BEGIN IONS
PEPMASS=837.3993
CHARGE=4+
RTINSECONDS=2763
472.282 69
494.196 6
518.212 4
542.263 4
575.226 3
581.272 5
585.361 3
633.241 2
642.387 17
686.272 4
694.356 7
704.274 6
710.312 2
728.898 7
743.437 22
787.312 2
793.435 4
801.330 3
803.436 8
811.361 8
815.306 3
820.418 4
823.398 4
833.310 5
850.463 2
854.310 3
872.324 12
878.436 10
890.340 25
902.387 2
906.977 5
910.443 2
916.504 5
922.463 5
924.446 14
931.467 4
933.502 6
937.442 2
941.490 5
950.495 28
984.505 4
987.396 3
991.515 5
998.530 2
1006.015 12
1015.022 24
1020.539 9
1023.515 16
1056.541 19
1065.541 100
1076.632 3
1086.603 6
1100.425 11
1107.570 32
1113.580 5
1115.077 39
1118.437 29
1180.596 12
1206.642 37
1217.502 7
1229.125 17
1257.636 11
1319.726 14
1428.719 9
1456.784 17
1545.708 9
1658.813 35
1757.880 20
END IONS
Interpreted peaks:
472.282	y4
585.361	y5 +I
642.387	y6 +G
743.437	y7 +T
933.502	y8 +W(kyn)
1020.539	y9 +S
1107.570	y10 +S
1206.642	y11 +V
1319.726	y12 +I
1456.784	y13 +H
728.898	y13^2
906.977	y16^2 +DIQ
950.495	y17^2 +S
1015.022	y18^2 +E
1065.541	y19^2 +T
1115.077	y20^2 +V
1180.596	y21^2 +M
1229.125	y22^2 +P
1257.636	y23^2 +G
518.212	b5
575.226	b6 +G
704.274	b7 +E
833.310	b8 +E
890.340	b9 +G
987.396	b10 +P
1118.437	b11 +M
1217.502	b12 +V
941.490	y17-H2O^2
1006.015	y18-H2O^2
1056.541	y19-H2O^2
686.272	b7-H2O
815.306	b8-H2O
872.324	b9-H2O
1100.425	b11-H2O
Matches:
1) AESETGEEGPMVTESDIQHIVSSW(kyn)TGIPVEK (high)
Elemental formula: C142H224N36O55S
Theoretical neutral mass: 3345.5558 Da
Error: +3.7 ppm
Explained intensity: 73%
Backbone bonds with an ion: 21 of 30
Protein match: Chaperone protein ClpC1, chloroplastic (CLPC1, Q9FI56)
Precursor neutral mass: 3345.568 Da

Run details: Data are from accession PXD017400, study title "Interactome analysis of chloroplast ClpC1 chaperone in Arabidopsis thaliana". Origin (species): Arabidopsis thaliana. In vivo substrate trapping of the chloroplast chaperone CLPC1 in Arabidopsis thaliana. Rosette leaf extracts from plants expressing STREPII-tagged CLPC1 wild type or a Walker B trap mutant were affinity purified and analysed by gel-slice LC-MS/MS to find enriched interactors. Recorded for this sample: material: rosette leaf, StrepTactin affinity eluate. Peptides were produced with trypsin as the protease. Data acquired on Q Exactive.